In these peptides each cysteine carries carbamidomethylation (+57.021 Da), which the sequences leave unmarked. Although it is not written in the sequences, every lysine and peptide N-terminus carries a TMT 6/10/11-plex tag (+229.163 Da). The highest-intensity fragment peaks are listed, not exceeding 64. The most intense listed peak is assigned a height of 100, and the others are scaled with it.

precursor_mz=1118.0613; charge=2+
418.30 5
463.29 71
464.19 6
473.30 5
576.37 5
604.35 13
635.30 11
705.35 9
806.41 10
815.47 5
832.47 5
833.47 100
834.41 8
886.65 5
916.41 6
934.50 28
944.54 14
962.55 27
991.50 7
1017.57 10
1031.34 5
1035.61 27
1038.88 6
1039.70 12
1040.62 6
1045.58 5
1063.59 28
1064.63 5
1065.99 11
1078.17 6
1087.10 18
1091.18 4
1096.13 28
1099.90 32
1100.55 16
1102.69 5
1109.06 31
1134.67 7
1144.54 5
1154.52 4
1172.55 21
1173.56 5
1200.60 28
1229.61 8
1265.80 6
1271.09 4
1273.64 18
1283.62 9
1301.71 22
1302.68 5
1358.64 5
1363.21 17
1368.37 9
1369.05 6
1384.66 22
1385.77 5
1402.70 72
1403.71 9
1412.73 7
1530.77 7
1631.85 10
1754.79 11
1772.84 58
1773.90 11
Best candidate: TSGETTQTHTEPTGDSK
Est. probability: 99%
Alternative assignments: none
PTMs: only the fixed ones; Elemental formula: C86[13C]8H153N23[15N]2O37; Precursor mass error: +0.5 ppm; Backbone bonds with an ion: 11 of 16; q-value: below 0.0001; Species: Homo sapiens; Residues whose order the peaks leave open: T1-S2, G3-E4, P12-T13, G14-D15, S16-K17
Annotation: 833.47: y(6), 1402.70: b(11), 463.29: y(2), 1772.84: b(15), 1109.06: precursor-H2O++, 1200.60: y(9), 1063.59: y(8), 934.50: b(7), 962.55: y(7), 1035.61: b(8), 1384.66: b(11)-H2O, 1301.71: y(10), 1172.55: b(9), 1273.64: b(10), 944.54: y(7)-H2O, 604.35: b(4), 1754.79: b(15)-H2O, 635.30: y(4), 1773.90: b(15) isotope, 1017.57: b(8)-H2O, 1631.85: y(13), 806.41: b(6), 1403.71: b(11) isotope, 1283.62: y(10)-H2O, 705.35: b(5), 834.41: y(6) isotope, 1530.77: y(12), 1412.73: y(11)-NH3, 916.41: b(7)-H2O, 464.19: y(2) isotope, 815.47: y(6)-H2O, 576.37: a(4), 418.30: b(2), 1302.68: y(10) isotope, 1144.54: a(9), 1045.58: y(8)-H2O, 1173.56: b(9) isotope, 1064.63: y(8) isotope, 1154.52: b(9)-H2O

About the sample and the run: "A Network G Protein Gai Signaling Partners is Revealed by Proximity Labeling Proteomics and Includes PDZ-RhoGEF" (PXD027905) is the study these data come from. Biological source: Homo sapiens. Enzyme: trypsin. Instrument used: Orbitrap Fusion. Fragmentation used: CID. The fragment scans are low resolution (about ±0.5 m/z).